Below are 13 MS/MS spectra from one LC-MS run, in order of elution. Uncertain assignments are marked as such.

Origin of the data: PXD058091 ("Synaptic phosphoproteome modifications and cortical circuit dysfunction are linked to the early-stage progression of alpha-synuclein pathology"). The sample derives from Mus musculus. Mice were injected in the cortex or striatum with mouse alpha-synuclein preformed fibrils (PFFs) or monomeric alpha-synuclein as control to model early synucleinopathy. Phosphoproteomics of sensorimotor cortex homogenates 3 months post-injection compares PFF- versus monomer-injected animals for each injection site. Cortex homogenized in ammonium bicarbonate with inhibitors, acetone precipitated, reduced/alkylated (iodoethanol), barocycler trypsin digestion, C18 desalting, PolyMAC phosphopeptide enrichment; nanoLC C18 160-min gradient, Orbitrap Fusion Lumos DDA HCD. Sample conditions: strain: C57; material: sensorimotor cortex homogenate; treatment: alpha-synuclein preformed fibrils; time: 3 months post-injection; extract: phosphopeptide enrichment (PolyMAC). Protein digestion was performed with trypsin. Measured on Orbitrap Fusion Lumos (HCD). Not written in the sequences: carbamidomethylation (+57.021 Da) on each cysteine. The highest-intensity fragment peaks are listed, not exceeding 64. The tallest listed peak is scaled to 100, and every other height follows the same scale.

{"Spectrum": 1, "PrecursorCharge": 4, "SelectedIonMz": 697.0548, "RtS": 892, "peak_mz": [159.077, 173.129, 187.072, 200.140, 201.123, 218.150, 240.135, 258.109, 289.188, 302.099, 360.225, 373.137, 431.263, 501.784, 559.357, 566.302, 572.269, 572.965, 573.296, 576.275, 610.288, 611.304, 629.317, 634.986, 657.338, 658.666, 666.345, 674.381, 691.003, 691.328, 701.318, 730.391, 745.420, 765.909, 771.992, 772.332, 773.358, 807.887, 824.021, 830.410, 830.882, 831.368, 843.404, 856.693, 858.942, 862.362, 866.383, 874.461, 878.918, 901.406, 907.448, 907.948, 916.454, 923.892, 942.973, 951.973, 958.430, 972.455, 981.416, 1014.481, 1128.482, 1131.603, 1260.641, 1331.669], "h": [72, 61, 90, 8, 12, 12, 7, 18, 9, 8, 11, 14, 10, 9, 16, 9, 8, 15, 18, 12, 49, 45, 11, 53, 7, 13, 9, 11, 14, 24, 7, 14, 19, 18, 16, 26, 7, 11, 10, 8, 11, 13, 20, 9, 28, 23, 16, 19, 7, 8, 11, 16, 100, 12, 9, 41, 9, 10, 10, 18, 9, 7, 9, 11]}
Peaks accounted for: 173.129 (a2), 201.123 (b2), 576.275 (y6), 610.288 (y11²⁺), 771.992 (y22³⁺), 772.332 (y22³⁺+i), 824.021 (y24³⁺), 862.362 (y25³⁺), 866.383 (y17²⁺), 923.892 (y18²⁺)
Best match: SLDGVSENHDAGPDGDKREDDAESGGR
ID confidence: probable

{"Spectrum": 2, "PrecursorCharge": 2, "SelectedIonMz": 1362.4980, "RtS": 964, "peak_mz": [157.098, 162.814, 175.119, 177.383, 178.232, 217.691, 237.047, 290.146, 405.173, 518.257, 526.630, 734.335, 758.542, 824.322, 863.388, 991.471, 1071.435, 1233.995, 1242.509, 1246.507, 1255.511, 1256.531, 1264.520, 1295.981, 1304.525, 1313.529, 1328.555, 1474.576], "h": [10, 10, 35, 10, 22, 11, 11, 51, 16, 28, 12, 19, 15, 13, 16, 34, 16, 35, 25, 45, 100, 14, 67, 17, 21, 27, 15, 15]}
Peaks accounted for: 175.119 (y1), 290.146 (y2), 405.173 (y3), 518.257 (y4), 734.335 (y6), 824.322 (b9), 863.388 (y7), 991.471 (y8), 1313.529 (precursor-H3PO4²⁺)
Best match: EGEAAGGDHETES(ph)TS(ph)DKETDIDDR
ID confidence: unlikely
Next best: EGEAAGGDHET(ph)ES(ph)TSDKETDIDDR (unlikely); EGEAAGGDHET(ph)ESTS(ph)DKETDIDDR (unlikely); EGEAAGGDHETES(ph)T(ph)SDKETDIDDR (unlikely)
The doubt is over which residue is modified.

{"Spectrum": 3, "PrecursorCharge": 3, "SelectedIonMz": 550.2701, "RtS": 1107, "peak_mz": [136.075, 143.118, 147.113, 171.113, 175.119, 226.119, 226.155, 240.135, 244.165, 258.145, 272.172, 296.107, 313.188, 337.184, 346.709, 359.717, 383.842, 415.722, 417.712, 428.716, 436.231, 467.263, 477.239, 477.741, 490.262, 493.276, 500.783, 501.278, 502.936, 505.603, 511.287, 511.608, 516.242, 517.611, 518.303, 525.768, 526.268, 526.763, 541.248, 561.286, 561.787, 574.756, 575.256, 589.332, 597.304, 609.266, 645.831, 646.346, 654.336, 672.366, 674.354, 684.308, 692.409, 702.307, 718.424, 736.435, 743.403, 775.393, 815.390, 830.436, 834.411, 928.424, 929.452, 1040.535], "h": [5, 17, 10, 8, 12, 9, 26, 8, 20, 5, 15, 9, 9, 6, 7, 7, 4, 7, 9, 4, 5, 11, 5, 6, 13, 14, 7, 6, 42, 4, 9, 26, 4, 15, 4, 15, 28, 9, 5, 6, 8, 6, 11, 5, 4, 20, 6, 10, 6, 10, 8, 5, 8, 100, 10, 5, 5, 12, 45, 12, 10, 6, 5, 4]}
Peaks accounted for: 147.113 (y1), 226.155 (y2-H2O), 244.165 (y2), 313.188 (y3-H3PO4), 417.712 (y7²⁺), 511.287 (y5-H3PO4), 516.242 (b4), 517.611 (precursor-H3PO4³⁺), 609.266 (y5), 654.336 (b12-H3PO4²⁺), 702.307 (b6), 736.435 (y7-H3PO4), 815.390 (b7), 834.411 (y7), 1040.535 (b9)
Best match: ERTEADLPKPTS(ph)PK
ID confidence: probable

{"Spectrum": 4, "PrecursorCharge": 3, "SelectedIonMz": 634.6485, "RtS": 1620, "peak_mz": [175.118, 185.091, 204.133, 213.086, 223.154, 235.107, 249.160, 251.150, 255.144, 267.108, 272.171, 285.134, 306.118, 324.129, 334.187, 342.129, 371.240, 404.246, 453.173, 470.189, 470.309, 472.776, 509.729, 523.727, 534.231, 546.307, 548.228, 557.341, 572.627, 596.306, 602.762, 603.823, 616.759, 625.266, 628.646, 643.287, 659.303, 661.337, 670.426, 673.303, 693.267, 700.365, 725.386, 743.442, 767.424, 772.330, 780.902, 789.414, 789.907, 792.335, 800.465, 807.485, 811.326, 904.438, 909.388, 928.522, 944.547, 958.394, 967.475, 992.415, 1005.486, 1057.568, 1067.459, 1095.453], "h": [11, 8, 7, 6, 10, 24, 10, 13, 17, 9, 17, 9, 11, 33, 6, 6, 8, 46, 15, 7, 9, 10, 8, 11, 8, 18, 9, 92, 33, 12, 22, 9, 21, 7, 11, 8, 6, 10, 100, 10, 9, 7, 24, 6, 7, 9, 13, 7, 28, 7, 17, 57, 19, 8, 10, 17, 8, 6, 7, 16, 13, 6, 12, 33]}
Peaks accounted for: 175.118 (y1), 223.154 (int. HL-CO), 251.150 (int. HL), 255.144 (y2-NH3), 267.108 (int. HE), 272.171 (y2), 285.134 (int. FH), 306.118 (b3-H2O), 324.129 (b3), 371.240 (y3), 404.246 (y7²⁺), 453.173 (b4), 470.309 (y4), 472.776 (y8²⁺), 546.307 (y9²⁺), 548.228 (b9²⁺), 557.341 (y5), 572.627 (y14³⁺), 596.306 (y15³⁺), 603.823 (y10²⁺), 616.759 (b10²⁺), 628.646 (precursor-H2O³⁺), 661.337 (y11²⁺), 670.426 (y6), 673.303 (b11²⁺), 725.386 (y12²⁺), 780.902 (y13-H2O²⁺), 789.907 (y13²⁺), 807.485 (y7), 811.326 (b7), 944.547 (y8), 958.394 (b8), 1067.459 (a9), 1095.453 (b9)
Best match: DAHEKDDFHHLSVVPR
ID confidence: confident

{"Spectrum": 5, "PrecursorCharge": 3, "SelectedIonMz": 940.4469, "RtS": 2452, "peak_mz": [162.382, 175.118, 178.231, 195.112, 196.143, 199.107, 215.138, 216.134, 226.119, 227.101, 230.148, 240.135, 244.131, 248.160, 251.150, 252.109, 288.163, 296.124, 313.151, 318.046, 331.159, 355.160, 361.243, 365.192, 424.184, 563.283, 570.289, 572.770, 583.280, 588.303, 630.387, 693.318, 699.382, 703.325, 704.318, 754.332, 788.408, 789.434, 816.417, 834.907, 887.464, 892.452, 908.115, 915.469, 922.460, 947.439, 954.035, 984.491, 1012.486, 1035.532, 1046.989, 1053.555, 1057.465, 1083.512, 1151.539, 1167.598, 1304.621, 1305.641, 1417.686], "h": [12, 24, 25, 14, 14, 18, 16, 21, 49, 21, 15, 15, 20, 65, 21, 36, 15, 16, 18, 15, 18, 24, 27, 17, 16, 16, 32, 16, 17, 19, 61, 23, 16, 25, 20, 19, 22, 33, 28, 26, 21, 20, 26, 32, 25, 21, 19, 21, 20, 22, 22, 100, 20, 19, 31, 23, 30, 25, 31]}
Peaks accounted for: 199.107 (b2-NH3), 215.138 (int. TL), 216.134 (b2), 226.119 (int. PQ), 230.148 (y2-H2O), 244.131 (int. KD), 248.160 (y2), 251.150 (int. LH), 252.109 (int. HN), 313.151 (b3-H2O), 331.159 (b3), 355.160 (int. PQE), 361.243 (y3), 365.192 (int. LHN), 570.289 (b5-H2O), 572.770 (b10-H2O²⁺), 588.303 (b5), 630.387 (y6), 693.318 (y12-NH3²⁺), 703.325 (b6), 816.417 (b7), 834.907 (b15²⁺), 915.469 (b8), 1053.555 (y10-H3PO4), 1151.539 (y10), 1167.598 (y11-H3PO4), 1304.621 (b12), 1417.686 (b13)
Best match: SKDKEDLVCSAALHNPQES(ph)PATLTK
ID confidence: confident

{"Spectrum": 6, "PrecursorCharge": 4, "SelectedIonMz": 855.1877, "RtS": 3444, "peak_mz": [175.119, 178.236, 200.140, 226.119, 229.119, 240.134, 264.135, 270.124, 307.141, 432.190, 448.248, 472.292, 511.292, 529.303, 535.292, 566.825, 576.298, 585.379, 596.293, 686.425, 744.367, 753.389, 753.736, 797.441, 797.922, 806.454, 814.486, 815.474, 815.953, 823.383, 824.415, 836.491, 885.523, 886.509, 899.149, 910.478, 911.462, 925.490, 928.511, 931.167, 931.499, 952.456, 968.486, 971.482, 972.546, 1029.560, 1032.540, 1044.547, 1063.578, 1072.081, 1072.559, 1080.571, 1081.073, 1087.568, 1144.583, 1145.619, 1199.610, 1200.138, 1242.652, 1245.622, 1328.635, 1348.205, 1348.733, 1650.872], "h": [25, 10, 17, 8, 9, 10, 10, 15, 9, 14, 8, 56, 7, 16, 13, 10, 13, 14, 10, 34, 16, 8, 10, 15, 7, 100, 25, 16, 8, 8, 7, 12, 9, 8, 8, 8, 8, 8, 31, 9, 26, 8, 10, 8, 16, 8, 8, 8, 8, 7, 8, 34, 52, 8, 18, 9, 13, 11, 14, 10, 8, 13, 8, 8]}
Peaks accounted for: 175.119 (y1), 200.140 (b2), 472.292 (y4), 511.292 (b5-H2O), 529.303 (b5), 535.292 (y10-H2O²⁺), 585.379 (y5), 686.425 (y6), 797.441 (y7-NH3), 814.486 (y7), 836.491 (b8), 885.523 (y8), 911.462 (b27³⁺), 972.546 (y9), 1063.578 (b11-H3PO4), 1080.571 (y21²⁺), 1081.073 (y21²⁺+i), 1087.568 (y10), 1144.583 (y11), 1242.652 (y25-H3PO4²⁺), 1245.622 (y12), 1650.872 (y17)
Best match: AKVETPPLSAS(ph)PPQQRPPGPGTGDSAQTLPSLR
ID confidence: probable
Next best: AKVETPPLS(ph)ASPPQQRPPGPGTGDSAQTLPSLR (unlikely)
The doubt is over which residue is modified.

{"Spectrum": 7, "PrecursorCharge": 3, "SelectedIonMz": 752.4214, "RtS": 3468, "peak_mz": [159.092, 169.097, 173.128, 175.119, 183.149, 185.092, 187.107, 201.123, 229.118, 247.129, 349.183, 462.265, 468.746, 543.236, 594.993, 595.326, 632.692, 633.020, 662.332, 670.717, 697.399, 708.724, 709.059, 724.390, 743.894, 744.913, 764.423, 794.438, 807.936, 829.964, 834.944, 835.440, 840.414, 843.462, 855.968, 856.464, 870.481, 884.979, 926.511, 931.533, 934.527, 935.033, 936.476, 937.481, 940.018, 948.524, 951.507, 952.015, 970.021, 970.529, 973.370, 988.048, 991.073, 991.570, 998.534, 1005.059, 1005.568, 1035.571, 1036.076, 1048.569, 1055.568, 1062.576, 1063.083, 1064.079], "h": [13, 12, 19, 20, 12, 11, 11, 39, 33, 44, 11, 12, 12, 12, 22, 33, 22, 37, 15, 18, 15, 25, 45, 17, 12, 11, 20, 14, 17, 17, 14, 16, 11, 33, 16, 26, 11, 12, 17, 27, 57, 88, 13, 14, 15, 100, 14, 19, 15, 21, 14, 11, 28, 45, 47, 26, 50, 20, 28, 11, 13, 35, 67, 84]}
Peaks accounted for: 169.097 (b2-NH3), 229.118 (y2-H2O), 247.129 (y2), 807.936 (b16²⁺), 834.944 (b17-NH3²⁺), 835.440 (b17-NH3²⁺+i), 843.462 (b17²⁺), 940.018 (b19-NH3²⁺), 948.524 (b19²⁺), 1005.059 (b20²⁺), 1005.568 (b20²⁺+i), 1035.571 (y20²⁺), 1036.076 (y20²⁺+i), 1055.568 (y21-NH3²⁺), 1062.576 (b21²⁺), 1063.083 (b21²⁺+i), 1064.079 (y21²⁺)
Best match: KGPASPTRPAAPRPTEAPLLDL
ID confidence: probable

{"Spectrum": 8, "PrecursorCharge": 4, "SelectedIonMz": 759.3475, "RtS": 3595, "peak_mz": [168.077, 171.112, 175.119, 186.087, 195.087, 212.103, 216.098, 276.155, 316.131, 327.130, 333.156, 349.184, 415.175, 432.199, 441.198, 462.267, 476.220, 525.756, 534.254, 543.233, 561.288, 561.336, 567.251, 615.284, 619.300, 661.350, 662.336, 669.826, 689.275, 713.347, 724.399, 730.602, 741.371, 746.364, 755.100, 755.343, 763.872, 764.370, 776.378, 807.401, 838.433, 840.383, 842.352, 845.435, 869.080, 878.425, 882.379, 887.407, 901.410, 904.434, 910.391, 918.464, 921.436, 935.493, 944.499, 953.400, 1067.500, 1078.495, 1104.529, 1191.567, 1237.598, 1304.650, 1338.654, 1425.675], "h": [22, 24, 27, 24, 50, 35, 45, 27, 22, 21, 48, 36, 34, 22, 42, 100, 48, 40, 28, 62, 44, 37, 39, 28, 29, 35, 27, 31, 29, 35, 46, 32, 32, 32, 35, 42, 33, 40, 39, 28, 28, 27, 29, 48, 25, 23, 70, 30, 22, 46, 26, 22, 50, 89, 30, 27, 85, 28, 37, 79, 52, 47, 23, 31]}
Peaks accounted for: 168.077 (b2-H2O), 186.087 (b2), 276.155 (y2), 316.131 (b3-NH3), 333.156 (b3), 534.254 (y8²⁺), 619.300 (y10²⁺), 661.350 (y5), 669.826 (y11²⁺), 689.275 (b12-H2O²⁺), 713.347 (y12²⁺), 755.100 (precursor-NH3⁴⁺), 763.872 (y13²⁺), 764.370 (y13²⁺+i), 776.378 (y6), 887.407 (y7-NH3), 901.410 (y23³⁺), 904.434 (y7), 921.436 (y16²⁺), 1067.500 (y8), 1237.598 (y10), 1338.654 (y11), 1425.675 (y12)
Best match: QGFPDRES(ph)PVSDLTSTGLYQDKQEEK
ID confidence: probable

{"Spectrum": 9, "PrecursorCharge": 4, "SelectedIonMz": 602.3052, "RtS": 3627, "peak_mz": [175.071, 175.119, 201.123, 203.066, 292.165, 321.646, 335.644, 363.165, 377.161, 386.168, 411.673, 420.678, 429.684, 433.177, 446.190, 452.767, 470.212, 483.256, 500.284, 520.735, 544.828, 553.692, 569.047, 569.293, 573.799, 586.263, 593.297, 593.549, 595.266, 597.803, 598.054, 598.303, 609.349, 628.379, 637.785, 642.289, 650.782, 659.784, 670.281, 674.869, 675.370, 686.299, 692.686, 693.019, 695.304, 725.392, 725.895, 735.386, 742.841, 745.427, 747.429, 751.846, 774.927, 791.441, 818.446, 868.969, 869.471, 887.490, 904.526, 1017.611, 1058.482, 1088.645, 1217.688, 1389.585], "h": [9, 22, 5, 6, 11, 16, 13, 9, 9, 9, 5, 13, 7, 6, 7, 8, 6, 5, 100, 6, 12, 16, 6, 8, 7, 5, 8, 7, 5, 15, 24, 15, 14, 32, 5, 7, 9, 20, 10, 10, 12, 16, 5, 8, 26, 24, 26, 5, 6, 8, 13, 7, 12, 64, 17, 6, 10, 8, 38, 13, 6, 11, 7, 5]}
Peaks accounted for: 175.071 (a2), 175.119 (y1), 201.123 (int. VT), 203.066 (b2), 292.165 (int. YK), 335.644 (b6²⁺), 377.161 (b7-H2O²⁺), 386.168 (b7²⁺), 420.678 (b8-H2O²⁺), 429.684 (b8²⁺), 433.177 (int. TMEA), 446.190 (b4), 452.767 (y7²⁺), 470.212 (b9-H2O²⁺), 483.256 (y4-NH3), 500.284 (y4), 520.735 (b10-H2O²⁺), 544.828 (y9²⁺), 586.263 (b11-H2O²⁺), 595.266 (b11²⁺), 597.803 (precursor-H2O⁴⁺), 598.054 (precursor-NH3⁴⁺), 598.303 (precursor-NH3⁴⁺+i), 609.349 (y10²⁺), 628.379 (y5), 642.289 (a6), 650.782 (b12-H2O²⁺), 659.784 (b12²⁺), 670.281 (b6), 674.869 (y11²⁺), 675.370 (y11²⁺+i), 686.299 (b13-H2O²⁺), 692.686 (y18³⁺), 693.019 (y18³⁺+i), 695.304 (b13²⁺), 725.392 (y12²⁺), 725.895 (y12²⁺+i), 735.386 (y19³⁺), 742.841 (b14-H2O²⁺), 751.846 (b14²⁺), 774.927 (y13²⁺), 791.441 (y6), 818.446 (y14²⁺), 868.969 (y15²⁺), 869.471 (y15²⁺+i), 904.526 (y7), 1017.611 (y8), 1058.482 (b10), 1088.645 (y9), 1217.688 (y10)
Best match: DSKDSHTSVTMEALLYKPIDR
ID confidence: confident

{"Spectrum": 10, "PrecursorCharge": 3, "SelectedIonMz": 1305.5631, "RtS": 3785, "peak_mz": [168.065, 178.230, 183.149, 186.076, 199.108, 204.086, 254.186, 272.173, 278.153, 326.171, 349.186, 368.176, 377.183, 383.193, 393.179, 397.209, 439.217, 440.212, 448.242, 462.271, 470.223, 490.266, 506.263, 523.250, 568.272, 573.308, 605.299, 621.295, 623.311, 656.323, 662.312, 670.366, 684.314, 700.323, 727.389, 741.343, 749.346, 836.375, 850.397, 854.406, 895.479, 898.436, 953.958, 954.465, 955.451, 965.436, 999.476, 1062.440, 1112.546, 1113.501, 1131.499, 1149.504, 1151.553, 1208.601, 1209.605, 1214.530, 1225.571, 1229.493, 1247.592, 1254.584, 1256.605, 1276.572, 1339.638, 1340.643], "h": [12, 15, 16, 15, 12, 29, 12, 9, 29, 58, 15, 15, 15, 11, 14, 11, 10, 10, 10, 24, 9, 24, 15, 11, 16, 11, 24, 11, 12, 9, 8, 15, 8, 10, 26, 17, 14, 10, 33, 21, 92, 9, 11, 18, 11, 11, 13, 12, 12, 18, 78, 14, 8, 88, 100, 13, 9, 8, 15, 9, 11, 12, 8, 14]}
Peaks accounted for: nothing assigned
Best match: unidentified

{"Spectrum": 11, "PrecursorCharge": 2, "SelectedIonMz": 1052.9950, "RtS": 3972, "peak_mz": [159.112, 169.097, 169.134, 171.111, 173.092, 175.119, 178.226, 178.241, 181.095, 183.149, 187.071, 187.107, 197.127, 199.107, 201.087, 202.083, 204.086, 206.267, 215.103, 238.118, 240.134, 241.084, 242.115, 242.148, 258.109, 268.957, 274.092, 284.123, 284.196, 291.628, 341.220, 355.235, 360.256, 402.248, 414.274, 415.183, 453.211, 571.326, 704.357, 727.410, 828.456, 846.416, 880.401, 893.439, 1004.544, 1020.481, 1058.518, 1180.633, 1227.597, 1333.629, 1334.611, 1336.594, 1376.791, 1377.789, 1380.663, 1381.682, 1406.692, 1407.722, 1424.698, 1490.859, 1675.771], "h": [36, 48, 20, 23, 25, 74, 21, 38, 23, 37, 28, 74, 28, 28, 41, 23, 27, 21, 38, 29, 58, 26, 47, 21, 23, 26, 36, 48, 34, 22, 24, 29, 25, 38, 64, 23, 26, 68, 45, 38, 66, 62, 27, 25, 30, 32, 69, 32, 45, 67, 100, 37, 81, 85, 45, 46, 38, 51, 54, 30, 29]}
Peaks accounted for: 173.092 (a2), 175.119 (y1), 201.087 (b2), 284.123 (b3-H2O), 402.248 (y3), 727.410 (y6), 828.456 (y7), 1058.518 (y9), 1424.698 (y13-H3PO4)
Best match: AETAPLPTS(ph)VDDTPEVLNR
ID confidence: possible
Next best: AETAPLPT(ph)SVDDTPEVLNR (unlikely); AET(ph)APLPTSVDDTPEVLNR (unlikely)
The doubt is over which residue is modified.

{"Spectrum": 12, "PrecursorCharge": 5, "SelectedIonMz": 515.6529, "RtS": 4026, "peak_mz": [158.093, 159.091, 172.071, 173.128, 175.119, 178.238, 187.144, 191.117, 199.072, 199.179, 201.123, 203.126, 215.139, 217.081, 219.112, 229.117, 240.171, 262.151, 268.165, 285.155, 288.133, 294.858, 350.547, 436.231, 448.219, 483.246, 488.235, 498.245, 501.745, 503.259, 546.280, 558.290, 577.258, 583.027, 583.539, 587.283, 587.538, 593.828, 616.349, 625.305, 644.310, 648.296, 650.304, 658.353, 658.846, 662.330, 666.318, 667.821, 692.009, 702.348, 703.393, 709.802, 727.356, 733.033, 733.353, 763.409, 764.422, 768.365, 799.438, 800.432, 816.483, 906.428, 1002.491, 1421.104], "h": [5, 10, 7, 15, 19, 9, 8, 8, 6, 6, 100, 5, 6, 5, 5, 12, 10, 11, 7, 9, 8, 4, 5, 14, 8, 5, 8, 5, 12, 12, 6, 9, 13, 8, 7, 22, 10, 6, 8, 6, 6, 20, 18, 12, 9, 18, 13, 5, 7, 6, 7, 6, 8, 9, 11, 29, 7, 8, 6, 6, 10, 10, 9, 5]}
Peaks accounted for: 158.093 (y1-NH3), 172.071 (int. GN), 175.119 (y1), 199.072 (int. ES-H2O), 201.123 (a2), 217.081 (int. ES), 229.117 (b2), 262.151 (y2), 285.155 (int. LGN), 448.219 (y4), 501.745 (y9²⁺), 558.290 (y10²⁺), 577.258 (y5), 648.296 (y6), 650.304 (y17³⁺), 763.409 (b7), 906.428 (y16²⁺), 1002.491 (y9)
Best match: DLGNIIHNLCGHDLPEKAEGESR
ID confidence: probable

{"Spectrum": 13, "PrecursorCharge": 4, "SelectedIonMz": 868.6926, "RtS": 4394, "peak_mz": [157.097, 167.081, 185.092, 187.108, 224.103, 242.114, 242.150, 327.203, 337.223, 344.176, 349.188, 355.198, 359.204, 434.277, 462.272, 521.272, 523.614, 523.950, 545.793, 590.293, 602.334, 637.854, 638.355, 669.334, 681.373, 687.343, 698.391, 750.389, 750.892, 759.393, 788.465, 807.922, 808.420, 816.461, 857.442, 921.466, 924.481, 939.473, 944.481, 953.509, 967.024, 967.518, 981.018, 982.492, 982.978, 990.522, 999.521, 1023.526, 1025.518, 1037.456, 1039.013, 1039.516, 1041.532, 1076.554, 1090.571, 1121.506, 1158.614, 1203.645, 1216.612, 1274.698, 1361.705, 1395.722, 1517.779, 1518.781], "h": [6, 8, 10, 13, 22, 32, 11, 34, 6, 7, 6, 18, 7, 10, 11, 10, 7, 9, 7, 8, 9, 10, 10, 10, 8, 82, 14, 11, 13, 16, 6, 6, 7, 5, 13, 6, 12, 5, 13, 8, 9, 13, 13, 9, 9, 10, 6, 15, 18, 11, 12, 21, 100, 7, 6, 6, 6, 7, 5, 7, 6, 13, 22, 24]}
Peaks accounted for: 157.097 (int. SP-CO), 167.081 (int. SP-H2O), 185.092 (int. SP), 224.103 (int. PSG-H2O), 242.114 (int. PSG), 344.176 (y7²⁺), 349.188 (int. PPPG), 355.198 (int. GLPS), 359.204 (y3), 462.272 (int. PPPGL), 521.272 (y11²⁺), 545.793 (b10²⁺), 590.293 (y6), 602.334 (b11²⁺), 637.854 (b12²⁺), 638.355 (b12²⁺+i), 669.334 (y7-H2O), 681.373 (b13²⁺), 687.343 (y7), 698.391 (b6), 759.393 (b15-H3PO4²⁺), 807.922 (b16-H3PO4²⁺), 808.420 (b16-H3PO4²⁺+i), 857.442 (y9), 944.481 (y10), 953.509 (b9), 982.492 (b19²⁺), 1023.526 (y11-H2O), 1039.013 (b20²⁺), 1039.516 (b20²⁺+i), 1041.532 (y11), 1090.571 (b10), 1203.645 (b11), 1274.698 (b12), 1361.705 (b13), 1395.722 (y15), 1517.779 (b15-H3PO4), 1518.781 (b15-H3PO4+i)
Best match: RLNNLSPASHLASSS(ph)PPPGLPSGLPSGLPSGSPSR
ID confidence: possible
Next best: RLNNLSPASHLAS(ph)SSPPPGLPSGLPSGLPSGSPSR (unlikely); RLNNLSPASHLASS(ph)SPPPGLPSGLPSGLPSGSPSR (unlikely)
The doubt is over which residue is modified.